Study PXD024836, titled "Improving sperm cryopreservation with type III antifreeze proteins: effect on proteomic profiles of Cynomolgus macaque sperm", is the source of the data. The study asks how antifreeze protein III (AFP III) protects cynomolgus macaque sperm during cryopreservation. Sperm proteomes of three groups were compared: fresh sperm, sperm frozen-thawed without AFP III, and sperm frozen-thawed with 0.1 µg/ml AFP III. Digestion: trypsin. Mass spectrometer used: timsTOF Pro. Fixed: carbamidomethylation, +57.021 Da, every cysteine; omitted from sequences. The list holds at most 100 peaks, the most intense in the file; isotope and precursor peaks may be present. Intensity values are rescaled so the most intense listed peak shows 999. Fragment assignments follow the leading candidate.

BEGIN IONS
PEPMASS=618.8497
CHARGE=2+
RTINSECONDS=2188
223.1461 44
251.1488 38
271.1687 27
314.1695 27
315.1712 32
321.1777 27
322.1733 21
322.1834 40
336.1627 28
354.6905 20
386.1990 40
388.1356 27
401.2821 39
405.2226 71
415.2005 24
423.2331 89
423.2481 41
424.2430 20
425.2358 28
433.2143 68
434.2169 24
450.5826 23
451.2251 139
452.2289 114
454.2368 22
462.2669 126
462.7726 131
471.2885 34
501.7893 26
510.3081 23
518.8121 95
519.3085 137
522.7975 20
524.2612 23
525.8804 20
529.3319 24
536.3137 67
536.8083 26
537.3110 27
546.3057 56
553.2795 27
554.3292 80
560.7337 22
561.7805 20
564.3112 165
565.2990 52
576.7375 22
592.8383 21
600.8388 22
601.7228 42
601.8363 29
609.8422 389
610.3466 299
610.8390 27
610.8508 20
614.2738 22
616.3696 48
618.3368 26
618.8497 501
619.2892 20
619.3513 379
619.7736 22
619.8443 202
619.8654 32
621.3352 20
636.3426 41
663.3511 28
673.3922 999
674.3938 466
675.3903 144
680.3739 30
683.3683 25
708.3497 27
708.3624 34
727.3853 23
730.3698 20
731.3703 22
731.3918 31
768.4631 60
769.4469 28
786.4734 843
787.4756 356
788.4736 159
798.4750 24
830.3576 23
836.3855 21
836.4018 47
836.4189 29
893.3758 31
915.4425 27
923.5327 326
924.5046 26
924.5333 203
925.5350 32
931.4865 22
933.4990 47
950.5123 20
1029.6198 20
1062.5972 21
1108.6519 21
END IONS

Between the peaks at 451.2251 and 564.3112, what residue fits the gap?
The residue mass of leucine or isoleucine (L/I) is 113.0841, which matches the gap of 113.0861.

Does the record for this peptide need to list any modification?
Nope.

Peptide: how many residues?
Its length is 11 residues.

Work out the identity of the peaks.
- y3 +LLR, 401.2821
- y4 +Q, 529.3319
- y5 +S, 616.3696
- y6 +G, 673.3922
- y7 +L, 786.4734
- y8 +H, 923.5327
- y8++, 462.2669
- y9++ +L, 518.8121
- y10++ +A, 554.3292
- b3 +EAL, 314.1695
- b4 +H, 451.2251
- b5 +L, 564.3112
- b6 +G, 621.3352
- b7 +S, 708.3624
- b7++, 354.6905
- b8 +Q, 836.4189
- b10 +LL, 1062.5972
- y2-NH3, 271.1687
- y7-H2O, 768.4631
- y7-NH3, 769.4469
- y9-NH3++, 510.3081
- b4-H2O, 433.2143
- b5-H2O, 546.3057
- b9-H2O, 931.4865
- b10-H2O++, 522.7975
- a4, 423.2331
- a5, 536.3137
- precursor-H2O++, 609.8422
- precursor++, 618.8497
- int LH, 251.1488
- int ALH, 322.1834
- int LGSQ, 386.1990
- b4-H2O M+1, 434.2169
- y8++ M+1, 462.7726
- precursor-H2O++ M+1, 610.3466
- precursor-H2O++ M+2, 610.8508
- precursor++ M+1, 619.3513
- y6 M+1, 674.3938
- y7 M+1, 787.4756
- y7 M+2, 788.4736
- y8 M+1, 924.5333
- y8 M+2, 925.5350

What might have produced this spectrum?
{"EALHLGSQLLR": "very strong, 99%"}